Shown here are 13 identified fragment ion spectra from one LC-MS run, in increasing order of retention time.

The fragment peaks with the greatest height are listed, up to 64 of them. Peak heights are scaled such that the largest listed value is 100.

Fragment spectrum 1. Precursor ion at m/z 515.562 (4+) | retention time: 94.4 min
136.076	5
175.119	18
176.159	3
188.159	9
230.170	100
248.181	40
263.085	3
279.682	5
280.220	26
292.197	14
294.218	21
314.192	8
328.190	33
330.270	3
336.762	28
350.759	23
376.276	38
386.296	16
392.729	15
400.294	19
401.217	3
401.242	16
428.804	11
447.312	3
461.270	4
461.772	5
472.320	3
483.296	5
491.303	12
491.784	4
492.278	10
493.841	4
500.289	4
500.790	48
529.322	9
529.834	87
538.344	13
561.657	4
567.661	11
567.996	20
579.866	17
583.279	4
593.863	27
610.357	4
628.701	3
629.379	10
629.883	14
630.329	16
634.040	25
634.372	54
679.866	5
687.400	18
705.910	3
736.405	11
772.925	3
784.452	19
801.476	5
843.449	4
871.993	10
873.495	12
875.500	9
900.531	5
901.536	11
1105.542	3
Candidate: [+229.1629]-K[+229.1629]LVGSDQAPGRDK[+229.1629] via the M+1 peak [0.99]
Modified residues: a TMT 6/10/11-plex tag on the N-terminus, a TMT 6/10/11-plex tag on K1 and a TMT 6/10/11-plex tag on K13 | Formula: C81[13C]12H159N22[15N]3O26 | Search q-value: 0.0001 | Protein's organism: Homo sapiens
Assigned peaks: 230.170 cleaved tag; 294.218 b1++; 350.759 b2++; 376.276 y1; 392.729 y5-NH3++; 400.294 b3++; 401.242 y5++; 428.804 b4++; 472.320 b5++; 491.303 y2; 491.784 y7-H2O++; 492.278 y7-NH3++; 500.790 y7++; 529.834 b6++; 561.657 b12+++; 593.863 b7++; 629.379 b8++; 629.883 b8++ isotope; 630.329 y10++; 679.866 y11++; 687.400 y4-NH3; 736.405 y12++; 784.452 y5-NH3; 801.476 y5

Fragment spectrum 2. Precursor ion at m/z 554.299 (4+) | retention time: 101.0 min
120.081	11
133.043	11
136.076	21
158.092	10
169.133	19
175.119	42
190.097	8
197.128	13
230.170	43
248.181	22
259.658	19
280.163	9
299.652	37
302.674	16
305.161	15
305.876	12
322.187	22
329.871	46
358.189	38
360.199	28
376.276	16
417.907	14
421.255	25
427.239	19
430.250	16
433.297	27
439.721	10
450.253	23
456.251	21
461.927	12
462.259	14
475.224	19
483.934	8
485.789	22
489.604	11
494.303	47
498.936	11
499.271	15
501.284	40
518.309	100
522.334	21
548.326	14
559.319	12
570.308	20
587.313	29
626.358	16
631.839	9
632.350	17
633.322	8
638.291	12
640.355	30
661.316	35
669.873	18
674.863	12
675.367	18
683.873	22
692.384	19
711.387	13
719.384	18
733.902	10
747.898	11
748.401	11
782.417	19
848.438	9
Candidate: [+229.1629]-K[+229.1629]REDYESQSNPVFR via the M+1 peak [0.99]
Modified residues: a TMT 6/10/11-plex tag on the N-terminus and a TMT 6/10/11-plex tag on K1 | Formula: C91[13C]8H155N25[15N]2O30 | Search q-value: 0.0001 | Protein's organism: Homo sapiens
Assigned peaks: 120.081 immonium F; 136.076 immonium Y; 158.092 y1-NH3; 169.133 int PV-CO; 175.119 y1; 197.128 int PV; 230.170 cleaved tag; 259.658 y4++; 305.161 y2-NH3; 322.187 y2; 329.871 b4+++; 360.199 y6++; 421.255 y3; 427.239 b6+++; 456.251 b7+++; 485.789 b4-NH3++; 494.303 b4++; 498.936 b8+++; 499.271 b8+++ isotope; 501.284 y4-NH3; 518.309 y4; 631.839 b6-NH3++; 632.350 y5; 640.355 b6++; 674.863 b7-H2O++; 675.367 b7-H2O++ isotope; 683.873 b7++; 719.384 y6; 747.898 b8++; 748.401 b8++ isotope; 782.417 b9-H2O++; 848.438 b10++

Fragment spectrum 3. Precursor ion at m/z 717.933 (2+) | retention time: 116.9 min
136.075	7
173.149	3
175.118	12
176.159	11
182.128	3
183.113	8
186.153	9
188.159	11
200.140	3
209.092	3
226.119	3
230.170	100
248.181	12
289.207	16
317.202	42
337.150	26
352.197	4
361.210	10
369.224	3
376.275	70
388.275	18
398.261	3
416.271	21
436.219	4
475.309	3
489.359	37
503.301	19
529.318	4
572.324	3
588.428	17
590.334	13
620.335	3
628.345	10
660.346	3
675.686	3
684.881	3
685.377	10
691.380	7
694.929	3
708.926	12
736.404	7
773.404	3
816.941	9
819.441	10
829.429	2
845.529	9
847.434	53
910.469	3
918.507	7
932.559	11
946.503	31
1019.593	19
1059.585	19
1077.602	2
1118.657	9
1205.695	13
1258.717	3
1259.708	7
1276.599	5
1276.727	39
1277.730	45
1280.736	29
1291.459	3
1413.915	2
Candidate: [+229.1629]-SVSSEQVLK[+229.1629] [0.99]
Modified residues: a TMT 6/10/11-plex tag on the N-terminus and a TMT 6/10/11-plex tag on K9 | Formula: C57[13C]8H113N13[15N]2O20 | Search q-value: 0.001 | Protein's organism: Homo sapiens
Assigned peaks: 230.170 cleaved tag; 289.207 a1; 317.202 b1; 376.275 y1; 388.275 a2; 398.261 b2-H2O; 416.271 b2; 475.309 a3; 489.359 y2; 503.301 b3; 572.324 b4-H2O; 588.428 y3; 590.334 b4; 708.926 prec-H2O++; 819.441 a6; 829.429 b6-H2O; 845.529 y5; 847.434 b6; 918.507 a7; 932.559 y6; 946.503 b7; 1019.593 y7; 1059.585 b8; 1118.657 y8

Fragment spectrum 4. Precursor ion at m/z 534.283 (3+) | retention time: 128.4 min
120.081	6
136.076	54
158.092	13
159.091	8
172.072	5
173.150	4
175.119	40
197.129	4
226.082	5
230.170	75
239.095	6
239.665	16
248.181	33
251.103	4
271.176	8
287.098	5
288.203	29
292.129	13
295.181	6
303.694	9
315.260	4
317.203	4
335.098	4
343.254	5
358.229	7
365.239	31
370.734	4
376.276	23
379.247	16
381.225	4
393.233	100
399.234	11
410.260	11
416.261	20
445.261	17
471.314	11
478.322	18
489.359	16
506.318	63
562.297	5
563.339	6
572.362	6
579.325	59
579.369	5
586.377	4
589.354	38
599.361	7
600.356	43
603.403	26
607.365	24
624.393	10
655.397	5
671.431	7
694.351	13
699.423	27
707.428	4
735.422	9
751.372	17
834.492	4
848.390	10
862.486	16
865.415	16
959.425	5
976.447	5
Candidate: [+229.1629]-YITQNGDYQLR via the M+1 peak [0.99]
Modified residues: a TMT 6/10/11-plex tag on the N-terminus | Formula: C68[13C]4H111N18[15N]O22 | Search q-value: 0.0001 | Protein's organism: Homo sapiens
Assigned peaks: 136.076 immonium Y; 158.092 y1-NH3; 172.072 int NG; 175.119 y1; 230.170 cleaved tag; 271.176 y2-NH3; 287.098 int NGD; 288.203 y2; 292.129 int YQ; 365.239 a1; 393.233 b1; 399.234 y3-NH3; 416.261 y3; 478.322 a2; 506.318 b2; 562.297 y4-NH3; 579.325 y4; 579.369 a3; 589.354 b3-H2O; 607.365 b3; 694.351 y5; 707.428 a4; 735.422 b4; 751.372 y6; 848.390 y7-NH3; 865.415 y7; 976.447 y8-NH3

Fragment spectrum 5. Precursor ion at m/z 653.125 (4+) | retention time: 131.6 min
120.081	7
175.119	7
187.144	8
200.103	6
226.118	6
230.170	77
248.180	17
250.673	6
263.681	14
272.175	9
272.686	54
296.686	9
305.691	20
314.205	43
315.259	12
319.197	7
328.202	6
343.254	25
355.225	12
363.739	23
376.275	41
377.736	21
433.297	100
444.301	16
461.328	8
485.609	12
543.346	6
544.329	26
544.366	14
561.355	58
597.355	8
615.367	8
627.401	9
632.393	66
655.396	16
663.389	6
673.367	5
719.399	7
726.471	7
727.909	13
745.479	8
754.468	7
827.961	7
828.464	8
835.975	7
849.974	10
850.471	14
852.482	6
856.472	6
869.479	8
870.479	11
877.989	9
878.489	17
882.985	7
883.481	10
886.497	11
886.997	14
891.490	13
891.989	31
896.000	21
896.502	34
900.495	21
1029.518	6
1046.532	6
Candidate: [+229.1629]-LTM[+15.9949]QVSSLQREPFTIAQGK[+229.1629] via the M+1 peak [0.90]
Modified residues: a TMT 6/10/11-plex tag on the N-terminus, oxidation on M3 and a TMT 6/10/11-plex tag on K19 | Formula: C109[13C]8H196N28[15N]2O34S | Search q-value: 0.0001 | Protein's organism: Homo sapiens
Assigned peaks: 120.081 immonium F; 230.170 cleaved tag; 315.259 a1; 343.254 b1; 376.275 y1; 433.297 y2; 444.301 b2; 543.346 y3-H2O; 544.329 y3-NH3; 561.355 y3; 615.367 y4-NH3; 632.393 y4; 655.396 b4-CH4SO; 719.399 b4; 745.479 y5; 754.468 b5-CH4SO; 852.482 y13++; 886.997 y14-H2O++; 896.000 y14++; 896.502 y14++ isotope

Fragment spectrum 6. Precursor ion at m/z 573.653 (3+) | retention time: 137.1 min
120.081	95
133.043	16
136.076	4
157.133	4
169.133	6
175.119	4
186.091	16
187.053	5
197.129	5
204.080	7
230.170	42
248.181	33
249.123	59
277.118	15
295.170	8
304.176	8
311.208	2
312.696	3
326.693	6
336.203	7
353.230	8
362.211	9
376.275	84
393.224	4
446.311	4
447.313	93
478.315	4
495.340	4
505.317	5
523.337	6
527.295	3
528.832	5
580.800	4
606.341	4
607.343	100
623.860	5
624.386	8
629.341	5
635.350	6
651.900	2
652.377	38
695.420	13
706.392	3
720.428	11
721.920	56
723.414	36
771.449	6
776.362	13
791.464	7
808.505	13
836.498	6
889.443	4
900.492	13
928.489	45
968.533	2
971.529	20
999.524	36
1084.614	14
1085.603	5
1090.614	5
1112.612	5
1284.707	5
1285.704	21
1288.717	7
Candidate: FEPVRGLEAIC[+57.0215]AK[+229.1629] [0.99]
Modified residues: carbamidomethylation on C11 and a TMT 6/10/11-plex tag on K13 | Formula: C74[13C]4H128N19[15N]O21S | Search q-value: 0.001 | Protein's organism: Homo sapiens
Assigned peaks: 120.081 immonium F; 133.043 immonium C(cam); 169.133 int PV-CO; 197.129 int PV; 230.170 cleaved tag; 249.123 a2; 277.118 b2; 304.176 y3++; 353.230 int PVR; 376.275 y1; 447.313 y2; 523.337 int PVRGL; 607.343 y3; 623.860 y9++; 629.341 b5; 652.377 int PVRGLE; 720.428 y4; 721.920 y11++; 791.464 y5; 900.492 a8; 928.489 b8; 971.529 a9; 999.524 b9; 1084.614 a10; 1090.614 y8; 1112.612 b10

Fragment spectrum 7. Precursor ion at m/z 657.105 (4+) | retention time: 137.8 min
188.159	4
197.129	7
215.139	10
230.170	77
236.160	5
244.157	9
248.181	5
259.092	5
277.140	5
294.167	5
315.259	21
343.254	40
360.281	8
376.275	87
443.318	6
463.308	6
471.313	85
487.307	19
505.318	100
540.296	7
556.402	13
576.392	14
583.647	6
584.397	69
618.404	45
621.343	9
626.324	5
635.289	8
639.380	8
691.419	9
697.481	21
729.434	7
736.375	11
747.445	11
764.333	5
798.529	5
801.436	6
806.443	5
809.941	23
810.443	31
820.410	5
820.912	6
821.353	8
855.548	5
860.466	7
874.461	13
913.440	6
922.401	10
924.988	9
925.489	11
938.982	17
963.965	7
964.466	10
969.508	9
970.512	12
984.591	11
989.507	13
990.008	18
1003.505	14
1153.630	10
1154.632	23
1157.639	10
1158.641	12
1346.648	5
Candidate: [+229.1629]-LQLLTGEHRPEDEEELEK[+229.1629] via the M+2 peak [0.99]
Modified residues: a TMT 6/10/11-plex tag on the N-terminus and a TMT 6/10/11-plex tag on K18 | Formula: C108[13C]8H189N27[15N]2O39 | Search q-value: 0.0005 | Protein's organism: Homo sapiens
Assigned peaks: 197.129 int LT-H2O; 215.139 int LT; 230.170 cleaved tag; 244.157 y2-H2O++; 259.092 int EE; 294.167 int HR; 315.259 a1; 343.254 b1; 376.275 y1; 443.318 a2; 471.313 b2; 487.307 y2-H2O; 505.318 y2; 540.296 b12+++; 556.402 a3; 584.397 b3; 618.404 y3; 626.324 b14+++; 639.380 b9++; 697.481 b4; 729.434 y4-H2O; 747.445 y4; 798.529 b5; 809.941 b12++; 810.443 b12++ isotope; 820.410 y11++; 820.912 y11++ isotope; 855.548 b6; 874.461 b13++; 913.440 y13++; 938.982 b14++; 963.965 y14++; 964.466 y14++ isotope; 984.591 b7; 1003.505 b15++; 1346.648 y9

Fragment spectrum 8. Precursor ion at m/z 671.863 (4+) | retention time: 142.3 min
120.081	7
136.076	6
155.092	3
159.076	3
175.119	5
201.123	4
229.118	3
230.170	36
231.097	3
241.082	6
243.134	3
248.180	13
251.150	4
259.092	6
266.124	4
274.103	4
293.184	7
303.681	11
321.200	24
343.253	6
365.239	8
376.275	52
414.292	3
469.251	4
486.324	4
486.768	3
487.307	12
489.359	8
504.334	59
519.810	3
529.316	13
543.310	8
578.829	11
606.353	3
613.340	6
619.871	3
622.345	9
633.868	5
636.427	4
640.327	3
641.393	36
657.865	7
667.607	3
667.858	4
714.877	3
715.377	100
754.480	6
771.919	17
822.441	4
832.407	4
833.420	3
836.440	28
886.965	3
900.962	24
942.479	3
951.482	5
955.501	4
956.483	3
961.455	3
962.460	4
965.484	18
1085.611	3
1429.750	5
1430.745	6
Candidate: [+229.1629]-LADRESALASADLEEEIHQK[+229.1629] via the M+1 peak [0.99]
Modified residues: a TMT 6/10/11-plex tag on the N-terminus and a TMT 6/10/11-plex tag on K20 | Formula: C109[13C]8H193N29[15N]2O40 | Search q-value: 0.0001 | Protein's organism: Homo sapiens
Assigned peaks: 159.076 int SA; 201.123 int DL-CO; 229.118 int DL; 230.170 cleaved tag; 231.097 int EE-CO; 241.082 int EE-H2O; 243.134 int LE; 251.150 int IH; 259.092 int EE; 266.124 int HQ; 274.103 int SAD; 321.200 y3++; 343.253 b1; 376.275 y1; 414.292 b2; 486.324 y2-H2O; 486.768 b7++; 487.307 y2-NH3; 504.334 y2; 529.316 b3; 543.310 b8++; 578.829 b9++; 613.340 b10-H2O++; 622.345 b10++; 641.393 y3; 657.865 b11++; 715.377 b12++; 754.480 y4; 771.919 b13++; 836.440 b14++; 900.962 b15++; 955.501 b7-NH3; 956.483 b16-H2O++; 965.484 b16++; 1085.611 b8; 1429.750 b12; 1430.745 b12 isotope

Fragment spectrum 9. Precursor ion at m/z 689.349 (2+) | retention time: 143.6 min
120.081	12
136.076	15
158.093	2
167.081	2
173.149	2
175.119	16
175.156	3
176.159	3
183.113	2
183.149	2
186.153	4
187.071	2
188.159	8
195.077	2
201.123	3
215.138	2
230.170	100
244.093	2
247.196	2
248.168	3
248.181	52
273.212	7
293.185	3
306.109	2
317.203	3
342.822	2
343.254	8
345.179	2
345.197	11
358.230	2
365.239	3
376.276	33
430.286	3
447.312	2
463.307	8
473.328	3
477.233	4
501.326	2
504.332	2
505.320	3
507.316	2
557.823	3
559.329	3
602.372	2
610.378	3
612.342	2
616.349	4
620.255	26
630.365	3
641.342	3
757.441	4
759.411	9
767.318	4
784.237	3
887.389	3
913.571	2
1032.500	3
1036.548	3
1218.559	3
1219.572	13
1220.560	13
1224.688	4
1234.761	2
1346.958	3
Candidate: [+229.1629]-DC[+57.0215]DFFSK[+229.1629] via the M+1 peak [0.98]
Modified residues: a TMT 6/10/11-plex tag on the N-terminus, carbamidomethylation on C2 and a TMT 6/10/11-plex tag on K7 | Formula: C56[13C]8H95N11[15N]2O18S | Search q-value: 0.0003 | Protein's organism: Homo sapiens
Assigned peaks: 120.081 immonium F; 230.170 cleaved tag; 317.203 a1; 345.197 b1; 376.276 y1; 463.307 y2; 477.233 a2; 610.378 y3; 620.255 b3; 757.441 y4; 767.318 b4; 1032.500 y6

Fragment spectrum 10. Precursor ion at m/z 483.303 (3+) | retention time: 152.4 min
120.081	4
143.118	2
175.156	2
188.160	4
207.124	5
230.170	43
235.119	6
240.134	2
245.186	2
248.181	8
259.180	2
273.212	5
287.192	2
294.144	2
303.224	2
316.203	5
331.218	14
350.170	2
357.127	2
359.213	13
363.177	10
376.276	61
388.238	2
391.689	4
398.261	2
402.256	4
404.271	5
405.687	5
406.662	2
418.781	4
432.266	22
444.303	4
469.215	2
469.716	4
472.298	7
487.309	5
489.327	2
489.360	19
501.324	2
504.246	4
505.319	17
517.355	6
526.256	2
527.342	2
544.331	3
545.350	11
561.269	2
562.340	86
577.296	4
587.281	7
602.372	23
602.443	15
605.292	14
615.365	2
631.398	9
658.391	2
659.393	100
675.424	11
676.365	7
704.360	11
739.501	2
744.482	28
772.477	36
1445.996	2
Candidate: [+229.1629]-TTIGGLLGEK[+229.1629] via the M+1 peak [0.99]
Modified residues: a TMT 6/10/11-plex tag on the N-terminus and a TMT 6/10/11-plex tag on K10 | Formula: C59[13C]8H117N13[15N]2O19 | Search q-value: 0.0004 | Protein's organism: Homo sapiens
Assigned peaks: 230.170 cleaved tag; 303.224 a1; 331.218 b1; 376.276 y1; 404.271 a2; 432.266 b2; 487.309 y2-H2O; 505.319 y2; 517.355 a3; 527.342 b3-H2O; 544.331 y3-H2O; 545.350 b3; 562.340 y3; 602.372 b4; 631.398 a5; 659.393 b5; 675.424 y4; 744.482 a6; 772.477 b6

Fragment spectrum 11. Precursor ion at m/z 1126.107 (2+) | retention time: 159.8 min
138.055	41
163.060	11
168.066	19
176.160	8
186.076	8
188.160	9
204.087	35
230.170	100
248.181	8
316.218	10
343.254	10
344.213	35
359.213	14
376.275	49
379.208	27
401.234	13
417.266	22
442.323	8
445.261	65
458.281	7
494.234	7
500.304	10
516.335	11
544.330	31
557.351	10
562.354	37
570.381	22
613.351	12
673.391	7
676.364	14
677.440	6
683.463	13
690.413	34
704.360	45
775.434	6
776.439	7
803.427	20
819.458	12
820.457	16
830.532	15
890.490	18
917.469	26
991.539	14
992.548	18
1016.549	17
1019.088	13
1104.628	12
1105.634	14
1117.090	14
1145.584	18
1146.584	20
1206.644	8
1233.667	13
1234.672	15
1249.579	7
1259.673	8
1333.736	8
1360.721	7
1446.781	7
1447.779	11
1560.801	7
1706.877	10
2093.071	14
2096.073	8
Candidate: [+229.1629]-NTVC[+57.0215]VNVELTAEQWK[+229.1629] via the M+2 peak [0.99]
Modified residues: a TMT 6/10/11-plex tag on the N-terminus, carbamidomethylation on C4 and a TMT 6/10/11-plex tag on K15 | Formula: C93[13C]8H163N23[15N]2O30S | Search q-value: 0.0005 | Protein's organism: Homo sapiens
Assigned peaks: 230.170 cleaved tag; 316.218 a1; 344.213 b1; 376.275 y1; 417.266 a2; 445.261 b2; 516.335 a3; 544.330 b3; 562.354 y2; 673.391 y3-NH3; 676.364 a4; 690.413 y3; 704.360 b4; 775.434 a5; 776.439 a5 isotope; 803.427 b5; 819.458 y4; 820.457 y4 isotope; 890.490 y5; 917.469 b6; 991.539 y6; 992.548 y6 isotope; 1104.628 y7; 1105.634 y7 isotope; 1145.584 b8; 1146.584 b8 isotope; 1233.667 y8; 1234.672 y8 isotope; 1446.781 y10; 1447.779 y10 isotope

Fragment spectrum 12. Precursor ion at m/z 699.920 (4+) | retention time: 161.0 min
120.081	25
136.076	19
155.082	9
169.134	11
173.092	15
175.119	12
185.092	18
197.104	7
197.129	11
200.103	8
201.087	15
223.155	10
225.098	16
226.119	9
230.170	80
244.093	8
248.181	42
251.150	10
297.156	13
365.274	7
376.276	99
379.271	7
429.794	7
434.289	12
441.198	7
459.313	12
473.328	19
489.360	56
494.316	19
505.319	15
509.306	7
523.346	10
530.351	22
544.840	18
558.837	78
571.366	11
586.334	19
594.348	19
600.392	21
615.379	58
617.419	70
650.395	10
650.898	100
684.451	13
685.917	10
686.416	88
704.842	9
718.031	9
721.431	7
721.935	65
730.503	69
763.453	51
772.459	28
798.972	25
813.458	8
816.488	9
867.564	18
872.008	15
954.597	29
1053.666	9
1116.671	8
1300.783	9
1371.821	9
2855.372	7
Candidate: [+229.1629]-AK[+229.1629]VTEELAAATAQVSHLQLK[+229.1629] via the M+1 peak [0.99]
Modified residues: a TMT 6/10/11-plex tag on the N-terminus, a TMT 6/10/11-plex tag on K2 and a TMT 6/10/11-plex tag on K20 | Formula: C116[13C]12H218N29[15N]3O36 | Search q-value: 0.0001 | Protein's organism: Homo sapiens
Assigned peaks: 155.082 int AT-H2O; 173.092 int AT; 197.104 int SH-CO; 200.103 int AQ; 223.155 int HL-CO; 225.098 int SH; 230.170 cleaved tag; 251.150 int HL; 376.276 y1; 379.271 b3++; 429.794 b4++; 434.289 y5++; 489.360 y2; 494.316 b5++; 558.837 b6++; 600.392 y3-NH3; 615.379 b7++; 617.419 y3; 650.898 b8++; 686.416 b9++; 721.935 b10++; 730.503 y4; 763.453 b11-H2O++; 772.459 b11++; 798.972 b12-H2O++; 867.564 y5; 872.008 b13++; 954.597 y6; 1053.666 y7; 1116.671 b6; 1300.783 b8; 1371.821 b9

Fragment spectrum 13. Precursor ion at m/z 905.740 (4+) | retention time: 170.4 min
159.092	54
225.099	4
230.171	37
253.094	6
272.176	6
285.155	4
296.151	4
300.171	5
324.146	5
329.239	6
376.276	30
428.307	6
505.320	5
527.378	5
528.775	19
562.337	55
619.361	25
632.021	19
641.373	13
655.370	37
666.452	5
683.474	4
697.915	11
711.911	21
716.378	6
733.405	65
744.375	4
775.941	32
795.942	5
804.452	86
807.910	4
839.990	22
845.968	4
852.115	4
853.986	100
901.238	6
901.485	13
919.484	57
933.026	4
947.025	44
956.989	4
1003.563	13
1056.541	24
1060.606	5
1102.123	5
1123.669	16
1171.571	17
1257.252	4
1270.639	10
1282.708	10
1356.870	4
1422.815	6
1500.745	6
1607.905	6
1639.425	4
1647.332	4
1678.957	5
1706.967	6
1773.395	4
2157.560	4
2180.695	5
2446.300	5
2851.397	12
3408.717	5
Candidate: [+229.1629]-VVVRPVEDGEIQGVWLLTEVDHWNNEK[+229.1629] via the M+1 peak [0.99]
Modified residues: a TMT 6/10/11-plex tag on the N-terminus and a TMT 6/10/11-plex tag on K27 | Formula: C158[13C]8H258N40[15N]2O48 | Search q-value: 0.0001 | Protein's organism: Homo sapiens
Assigned peaks: 159.092 immonium W; 225.099 int DH-CO; 230.171 cleaved tag; 253.094 int DH; 272.176 int WL-CO; 285.155 int QGV; 296.151 int HW-CO; 300.171 int WL; 324.146 int HW; 329.239 b1; 376.276 y1; 428.307 b2; 505.320 y2; 527.378 b3; 528.775 y6++; 562.337 b8++; 619.361 y3; 655.370 b10++; 666.452 b4-NH3; 683.474 b4; 711.911 b11++; 716.378 y4-NH3; 733.405 y4; 775.941 b12++; 795.942 b13-NH3++; 804.452 b13++; 853.986 b14++; 901.238 prec-NH3++++; 901.485 prec-NH3++++ isotope; 919.484 y5; 947.025 b15++; 956.989 y13++; 1003.563 b16++; 1056.541 y6; 1102.123 b18-NH3++; 1123.669 b8; 1171.571 y7; 1270.639 y8; 1422.815 b11; 1607.905 b13; 1706.967 b14

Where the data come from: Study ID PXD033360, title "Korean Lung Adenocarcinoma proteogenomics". The analysed material came from Homo sapiens. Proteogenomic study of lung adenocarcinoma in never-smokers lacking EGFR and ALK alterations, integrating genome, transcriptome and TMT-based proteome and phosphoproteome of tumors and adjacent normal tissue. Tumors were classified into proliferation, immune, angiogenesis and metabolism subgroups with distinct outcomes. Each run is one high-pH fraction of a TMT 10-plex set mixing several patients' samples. Conditions of this sample: material: lung tissue; clinical group: never-smoker lung adenocarcinoma without EGFR or ALK alteration; extract: tryptic peptides, high-pH reversed-phase fraction, global proteome; fraction: 17. Digestion of the proteins employed trypsin. Acquisition: HCD on Q Exactive.